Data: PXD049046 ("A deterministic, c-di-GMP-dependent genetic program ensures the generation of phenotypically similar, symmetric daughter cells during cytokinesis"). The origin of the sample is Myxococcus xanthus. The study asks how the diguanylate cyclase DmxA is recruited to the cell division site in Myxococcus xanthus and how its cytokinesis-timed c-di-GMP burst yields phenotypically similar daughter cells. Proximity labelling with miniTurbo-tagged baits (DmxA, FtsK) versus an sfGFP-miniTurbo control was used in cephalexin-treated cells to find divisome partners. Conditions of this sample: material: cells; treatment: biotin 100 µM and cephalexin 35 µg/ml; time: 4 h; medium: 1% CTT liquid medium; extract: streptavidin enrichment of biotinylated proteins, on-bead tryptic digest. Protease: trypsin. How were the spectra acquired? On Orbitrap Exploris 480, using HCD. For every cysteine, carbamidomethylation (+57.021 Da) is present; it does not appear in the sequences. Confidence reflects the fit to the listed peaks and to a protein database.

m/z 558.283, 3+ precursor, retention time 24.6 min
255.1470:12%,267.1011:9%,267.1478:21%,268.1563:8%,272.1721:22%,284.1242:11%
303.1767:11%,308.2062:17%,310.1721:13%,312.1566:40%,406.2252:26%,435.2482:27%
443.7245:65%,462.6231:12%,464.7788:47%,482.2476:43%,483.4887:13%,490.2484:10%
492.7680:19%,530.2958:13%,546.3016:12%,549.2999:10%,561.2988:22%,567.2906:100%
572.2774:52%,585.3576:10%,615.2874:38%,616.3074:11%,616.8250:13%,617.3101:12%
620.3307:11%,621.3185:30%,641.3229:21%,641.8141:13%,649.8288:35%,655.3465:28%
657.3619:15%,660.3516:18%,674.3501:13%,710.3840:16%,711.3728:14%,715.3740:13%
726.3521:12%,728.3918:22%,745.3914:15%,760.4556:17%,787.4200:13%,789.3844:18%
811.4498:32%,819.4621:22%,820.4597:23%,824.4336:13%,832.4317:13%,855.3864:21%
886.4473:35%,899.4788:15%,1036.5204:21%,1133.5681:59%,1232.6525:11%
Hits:
#1 DLPDVPGFSAQHVYK, 99%
Elemental formula: C77H113N19O23
Backbone bonds with an ion: 10 of 14
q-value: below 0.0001
Source protein: Uncharacterized protein (MXAN_0111, Q1DG29)
Precursor neutral mass: 1671.827 Da
Order taken from the database: D1-L2, P3-D4, H12-V13, Y14-K15
Labelled peaks:
y2+	310.1721
int PDV	312.1566
y13+++	482.2476
y8++	490.2484
y4+	546.3016
y10++	567.2906
y11++	616.8250
y5+	674.3501
y6+	745.3914
y7+	832.4317
y9+	1036.5204
y10+	1133.5681
y11+	1232.6525